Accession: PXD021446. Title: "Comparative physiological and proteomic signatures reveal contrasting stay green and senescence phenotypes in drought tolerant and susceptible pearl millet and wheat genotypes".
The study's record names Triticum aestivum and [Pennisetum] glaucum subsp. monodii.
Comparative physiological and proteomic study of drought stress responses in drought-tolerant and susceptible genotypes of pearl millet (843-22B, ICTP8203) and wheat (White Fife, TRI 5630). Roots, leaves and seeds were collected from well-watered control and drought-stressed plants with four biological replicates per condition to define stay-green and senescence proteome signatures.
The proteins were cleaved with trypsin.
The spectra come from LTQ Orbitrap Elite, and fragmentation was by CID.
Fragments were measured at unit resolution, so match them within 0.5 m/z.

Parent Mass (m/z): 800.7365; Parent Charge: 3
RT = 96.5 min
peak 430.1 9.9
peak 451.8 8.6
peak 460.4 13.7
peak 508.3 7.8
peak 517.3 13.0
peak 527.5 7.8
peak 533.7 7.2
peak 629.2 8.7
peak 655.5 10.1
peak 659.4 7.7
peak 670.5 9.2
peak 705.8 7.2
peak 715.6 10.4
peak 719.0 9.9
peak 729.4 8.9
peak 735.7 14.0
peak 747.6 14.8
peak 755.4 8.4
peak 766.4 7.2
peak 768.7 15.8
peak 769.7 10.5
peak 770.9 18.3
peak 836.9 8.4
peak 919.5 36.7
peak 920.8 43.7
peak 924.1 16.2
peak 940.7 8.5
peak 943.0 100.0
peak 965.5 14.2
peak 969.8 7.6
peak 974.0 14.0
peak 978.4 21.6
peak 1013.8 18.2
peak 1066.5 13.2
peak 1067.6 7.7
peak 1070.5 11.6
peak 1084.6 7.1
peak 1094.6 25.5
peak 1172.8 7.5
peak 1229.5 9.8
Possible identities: none found
Neutral mass: 2399.188 Da